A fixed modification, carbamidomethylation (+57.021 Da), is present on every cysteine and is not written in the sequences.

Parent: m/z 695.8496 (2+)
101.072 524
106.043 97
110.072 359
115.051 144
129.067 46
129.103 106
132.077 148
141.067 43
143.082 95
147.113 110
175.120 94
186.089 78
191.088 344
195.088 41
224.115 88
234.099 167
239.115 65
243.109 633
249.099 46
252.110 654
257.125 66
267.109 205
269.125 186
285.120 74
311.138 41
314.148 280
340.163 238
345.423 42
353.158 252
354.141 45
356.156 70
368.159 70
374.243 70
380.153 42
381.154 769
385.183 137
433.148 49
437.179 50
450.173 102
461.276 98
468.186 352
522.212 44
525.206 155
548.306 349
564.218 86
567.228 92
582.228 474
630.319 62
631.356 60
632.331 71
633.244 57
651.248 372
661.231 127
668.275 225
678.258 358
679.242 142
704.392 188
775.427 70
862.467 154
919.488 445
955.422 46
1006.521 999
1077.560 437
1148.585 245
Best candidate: GGQAASGSAGVSSQVK
Confidence in the match: 0.99
Modified residues: none
Molecular formula: C55H95N19O23
Theoretical neutral mass: 1389.6848 Da
Error: -0.1 ppm
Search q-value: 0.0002
Source protein: Phosphate-binding protein (pstS1, A0ABY3Z5U7)
Location: 228-243
Organism: Streptomyces rimosus
Neutral mass: 1389.685 Da
Peak annotations: 101.072 (imm Q) | 115.051 (b2) | 129.103 (y1-H2O) | 147.113 (y1) | 243.109 (b3) | 257.125 (internal GQA) | 314.148 (b4) | 368.159 (b5-NH3) | 374.243 (y3) | 385.183 (b5) | 461.276 (y4) | 548.306 (y5) | 630.319 (y14-NH3(2+)) | 704.392 (y7) | 775.427 (y8) | 862.467 (y9) | 919.488 (y10) | 1006.521 (y11) | 1077.560 (y12) | 1148.585 (y13)

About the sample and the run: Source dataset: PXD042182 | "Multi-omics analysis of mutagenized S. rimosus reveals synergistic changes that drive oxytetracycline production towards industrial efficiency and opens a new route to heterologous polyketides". In terms of species, the sample is from Streptomyces rimosus subsp. rimosus. The protease here was trypsin. Instrument of acquisition: Q Exactive HF. Multiply charged fragments may be listed at their singly charged m/z, since the data were charge-deconvoluted.